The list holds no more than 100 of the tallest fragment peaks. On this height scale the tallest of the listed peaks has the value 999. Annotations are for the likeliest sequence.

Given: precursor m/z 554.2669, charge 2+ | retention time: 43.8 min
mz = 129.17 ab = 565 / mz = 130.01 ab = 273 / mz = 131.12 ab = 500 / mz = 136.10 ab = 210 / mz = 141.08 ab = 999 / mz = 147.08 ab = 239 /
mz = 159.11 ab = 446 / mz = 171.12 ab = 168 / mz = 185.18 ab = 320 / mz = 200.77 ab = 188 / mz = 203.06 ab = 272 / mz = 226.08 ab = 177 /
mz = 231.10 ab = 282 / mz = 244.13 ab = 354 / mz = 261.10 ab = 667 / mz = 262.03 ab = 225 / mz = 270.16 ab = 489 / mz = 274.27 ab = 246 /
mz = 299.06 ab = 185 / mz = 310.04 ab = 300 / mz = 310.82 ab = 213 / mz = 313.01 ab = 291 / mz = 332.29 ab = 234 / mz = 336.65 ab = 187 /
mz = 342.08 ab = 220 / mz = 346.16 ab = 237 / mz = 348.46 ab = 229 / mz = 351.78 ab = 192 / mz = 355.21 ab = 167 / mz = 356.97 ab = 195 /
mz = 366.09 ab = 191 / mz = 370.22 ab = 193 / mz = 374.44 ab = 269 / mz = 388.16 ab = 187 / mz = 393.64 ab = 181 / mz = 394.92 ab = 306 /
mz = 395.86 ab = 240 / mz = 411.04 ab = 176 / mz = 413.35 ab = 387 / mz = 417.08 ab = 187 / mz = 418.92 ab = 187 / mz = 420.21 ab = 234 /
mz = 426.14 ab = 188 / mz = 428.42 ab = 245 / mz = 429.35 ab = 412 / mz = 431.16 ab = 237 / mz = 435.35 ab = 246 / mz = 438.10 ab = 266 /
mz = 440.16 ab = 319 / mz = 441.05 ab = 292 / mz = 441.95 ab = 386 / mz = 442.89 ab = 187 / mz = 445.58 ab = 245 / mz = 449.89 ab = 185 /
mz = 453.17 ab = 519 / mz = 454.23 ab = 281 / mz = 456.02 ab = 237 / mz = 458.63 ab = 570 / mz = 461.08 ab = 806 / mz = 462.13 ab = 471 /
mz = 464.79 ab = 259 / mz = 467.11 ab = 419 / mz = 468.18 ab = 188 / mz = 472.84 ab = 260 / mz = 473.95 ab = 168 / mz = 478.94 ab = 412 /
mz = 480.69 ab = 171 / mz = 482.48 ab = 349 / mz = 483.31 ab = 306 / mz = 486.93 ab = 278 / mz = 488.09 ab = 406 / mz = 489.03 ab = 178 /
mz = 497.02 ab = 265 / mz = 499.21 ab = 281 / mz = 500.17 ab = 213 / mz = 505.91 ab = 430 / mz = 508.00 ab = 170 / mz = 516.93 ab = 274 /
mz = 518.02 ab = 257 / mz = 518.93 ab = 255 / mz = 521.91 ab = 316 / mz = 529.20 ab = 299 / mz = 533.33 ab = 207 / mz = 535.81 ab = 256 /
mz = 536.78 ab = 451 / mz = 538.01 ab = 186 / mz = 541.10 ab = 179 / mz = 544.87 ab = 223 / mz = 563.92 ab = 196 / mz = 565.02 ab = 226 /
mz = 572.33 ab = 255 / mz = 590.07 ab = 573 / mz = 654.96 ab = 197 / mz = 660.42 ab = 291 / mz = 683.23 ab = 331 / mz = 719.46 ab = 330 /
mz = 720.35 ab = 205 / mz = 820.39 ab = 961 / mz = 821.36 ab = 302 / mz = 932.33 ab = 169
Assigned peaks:
y1 +K	147.08
y2 +N	261.10
y4 +SI	461.08
y5 +E	590.07
y6 +E	719.46
y7 +T	820.39
b2 +GT	159.11
y1-H2O	129.17
b2-H2O	141.08
b3-H2O	270.16
a2	131.12
y7+i	821.36
Ranked matches:
#1 GTETEESINK	firm
Modifications: none | Elemental formula: C44H74N12O21 | Calculated monoisotopic mass: 1106.5091 Da | Backbone bonds with an ion: 7 of 9 | Source protein: Guanylate kinase (GUK1, P15454) | Position in protein: 137-146 | Organism: Saccharomyces cerevisiae | Observed mass: 1106.519 Da | Residues the ladder does not order: G1-T2, S7-I8

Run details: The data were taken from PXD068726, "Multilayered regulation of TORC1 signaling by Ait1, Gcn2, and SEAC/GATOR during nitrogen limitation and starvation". Source organism: Saccharomyces cerevisiae. Peptides were generated by digestion with trypsin. Tandem mass spectra were obtained on Orbitrap Fusion Lumos. MS2 resolution: low (0.5 m/z tolerance).